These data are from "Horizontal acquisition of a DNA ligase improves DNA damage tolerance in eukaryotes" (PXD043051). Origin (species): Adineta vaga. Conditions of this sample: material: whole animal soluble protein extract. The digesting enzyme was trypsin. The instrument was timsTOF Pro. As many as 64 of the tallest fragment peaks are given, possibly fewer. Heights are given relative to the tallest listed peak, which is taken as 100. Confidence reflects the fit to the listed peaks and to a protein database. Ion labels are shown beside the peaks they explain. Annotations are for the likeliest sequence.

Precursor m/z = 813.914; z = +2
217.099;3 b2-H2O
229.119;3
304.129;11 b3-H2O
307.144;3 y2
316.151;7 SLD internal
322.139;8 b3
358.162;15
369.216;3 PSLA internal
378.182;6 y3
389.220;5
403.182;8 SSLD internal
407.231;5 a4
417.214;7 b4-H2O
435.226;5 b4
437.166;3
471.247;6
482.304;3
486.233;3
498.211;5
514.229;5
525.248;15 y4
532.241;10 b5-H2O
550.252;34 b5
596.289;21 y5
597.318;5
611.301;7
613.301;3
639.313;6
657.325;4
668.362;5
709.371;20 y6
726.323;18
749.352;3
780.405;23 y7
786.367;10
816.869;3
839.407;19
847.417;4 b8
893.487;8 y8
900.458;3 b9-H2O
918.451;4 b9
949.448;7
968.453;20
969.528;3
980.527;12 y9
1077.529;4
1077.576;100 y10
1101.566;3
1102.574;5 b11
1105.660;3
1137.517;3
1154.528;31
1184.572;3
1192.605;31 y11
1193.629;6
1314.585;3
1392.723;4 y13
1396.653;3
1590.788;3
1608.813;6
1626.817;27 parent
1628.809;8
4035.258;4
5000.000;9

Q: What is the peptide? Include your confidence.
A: FSSLDPSLALAFAC[Carbamidomethyl]K
ID confidence: 99%
Next best: none
Probably mixed in: EVEIWEIDLYC[Carbamidomethyl]R [z=2] - b2 (229.12) | b3 (358.16) | b4 (471.25) | y3 (498.21) | y4 (611.30) | b5 (657.33) | y5 (726.32) | b6 (786.37) | y6 (839.41) | y7 (968.45) | y8 (1154.53) | y10 (1396.65)